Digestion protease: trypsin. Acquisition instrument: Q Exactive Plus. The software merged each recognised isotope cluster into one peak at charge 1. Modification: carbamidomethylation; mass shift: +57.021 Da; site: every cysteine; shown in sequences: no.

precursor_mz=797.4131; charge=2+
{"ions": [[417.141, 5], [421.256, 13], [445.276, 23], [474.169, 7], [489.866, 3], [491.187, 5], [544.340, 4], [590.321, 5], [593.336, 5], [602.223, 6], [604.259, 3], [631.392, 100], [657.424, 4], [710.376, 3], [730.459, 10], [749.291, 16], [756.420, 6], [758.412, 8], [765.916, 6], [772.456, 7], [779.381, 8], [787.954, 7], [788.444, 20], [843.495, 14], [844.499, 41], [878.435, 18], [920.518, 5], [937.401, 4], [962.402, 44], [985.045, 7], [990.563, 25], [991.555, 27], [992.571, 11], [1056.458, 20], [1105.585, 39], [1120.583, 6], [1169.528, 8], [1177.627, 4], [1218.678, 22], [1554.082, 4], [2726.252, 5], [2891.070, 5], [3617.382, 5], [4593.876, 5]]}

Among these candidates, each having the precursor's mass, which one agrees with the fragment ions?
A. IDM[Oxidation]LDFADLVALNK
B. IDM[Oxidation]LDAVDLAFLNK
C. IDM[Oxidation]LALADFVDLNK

Option: A; peptide: IDM[Oxidation]LDFADLVALNK.

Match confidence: 0.99
Annotation:
1105.585	y10
990.563	y9
445.276	y4
1218.678	y11
843.495	y8
772.456	y7
657.424	y6
544.340	y5
937.401	b8
604.259	b5